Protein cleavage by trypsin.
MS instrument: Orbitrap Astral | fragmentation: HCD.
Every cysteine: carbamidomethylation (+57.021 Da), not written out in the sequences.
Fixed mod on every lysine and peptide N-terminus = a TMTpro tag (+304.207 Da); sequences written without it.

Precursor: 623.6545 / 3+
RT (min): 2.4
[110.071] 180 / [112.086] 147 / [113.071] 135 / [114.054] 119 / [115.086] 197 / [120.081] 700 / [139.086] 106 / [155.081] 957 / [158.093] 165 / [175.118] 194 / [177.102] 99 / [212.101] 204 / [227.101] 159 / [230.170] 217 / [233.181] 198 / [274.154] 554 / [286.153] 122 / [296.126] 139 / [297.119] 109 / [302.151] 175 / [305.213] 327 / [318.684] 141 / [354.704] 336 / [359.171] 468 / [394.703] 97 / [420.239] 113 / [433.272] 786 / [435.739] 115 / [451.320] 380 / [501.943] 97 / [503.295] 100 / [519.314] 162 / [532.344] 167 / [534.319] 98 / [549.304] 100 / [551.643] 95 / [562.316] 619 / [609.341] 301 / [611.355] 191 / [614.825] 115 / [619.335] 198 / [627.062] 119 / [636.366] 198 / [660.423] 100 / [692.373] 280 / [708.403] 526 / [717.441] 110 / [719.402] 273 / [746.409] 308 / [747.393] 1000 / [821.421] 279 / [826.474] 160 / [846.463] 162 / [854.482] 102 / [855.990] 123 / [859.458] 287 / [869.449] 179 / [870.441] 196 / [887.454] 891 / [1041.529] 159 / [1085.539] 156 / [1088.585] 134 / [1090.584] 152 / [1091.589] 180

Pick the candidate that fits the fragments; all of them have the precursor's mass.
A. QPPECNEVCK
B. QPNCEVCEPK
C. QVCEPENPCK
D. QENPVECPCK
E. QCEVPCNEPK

QVCEPENPCK, choice C. Matched ions (b and y): 4 for A, 2 for B, 8 for C, 6 for D and 3 for E.

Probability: 0.99
Ions assigned:
m/z 305.21: cleaved tag
m/z 354.70: y3(2+)
m/z 433.27: b1
m/z 451.32: y1
m/z 532.34: b2
m/z 611.36: y2
m/z 692.37: b3
m/z 708.40: y3
m/z 821.42: b4